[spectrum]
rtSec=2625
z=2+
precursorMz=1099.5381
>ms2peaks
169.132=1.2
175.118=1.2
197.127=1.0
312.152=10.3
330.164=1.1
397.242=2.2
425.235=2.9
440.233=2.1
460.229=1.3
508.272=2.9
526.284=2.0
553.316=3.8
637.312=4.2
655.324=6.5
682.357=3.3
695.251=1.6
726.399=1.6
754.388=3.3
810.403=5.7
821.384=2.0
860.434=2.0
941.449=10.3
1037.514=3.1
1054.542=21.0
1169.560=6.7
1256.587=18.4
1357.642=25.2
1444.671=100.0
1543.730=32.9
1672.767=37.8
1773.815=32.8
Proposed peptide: PVDLTEVSTSDLMQEIQHR
Chance of being right: 99%
Elemental formula: C92H152N26O34S
Calculated mass: 2197.0685 Da
Precursor mass error: -3.1 ppm
Explained intensity: 98%
Protein: adenylate kinase (PPAR00522_LOCUS13274, A0A7S0V1Q0)
Residues: 2-20
Order taken from the database: P1-V2, Q17-H18
Ion assignments:
ion	m/z
a2	169.13
y1	175.12
b2	197.13
b3	312.15
internal DLT	330.16
a4	397.24
b4	425.24
y3	440.23
b5-H2O	508.27
b5	526.28
y4	553.32
b6-H2O	637.31
b6	655.32
y5	682.36
a7	726.40
b7	754.39
y6	810.40
y7	941.45
y8-NH3	1037.51
y8	1054.54
y9	1169.56
y10	1256.59
y11	1357.64
y12	1444.67
y13	1543.73
y14	1672.77
y15	1773.82

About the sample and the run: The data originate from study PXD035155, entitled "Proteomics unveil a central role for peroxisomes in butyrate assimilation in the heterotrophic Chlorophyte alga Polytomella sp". Taxon: Polytomella sp. SAG 198.80. Sample details: strain: SAG 198.80; material: cells; medium: HAP medium with acetate (1 gC/L); time: exponential growth phase. The sample was digested using trypsin. The spectra were recorded on Q Exactive HF.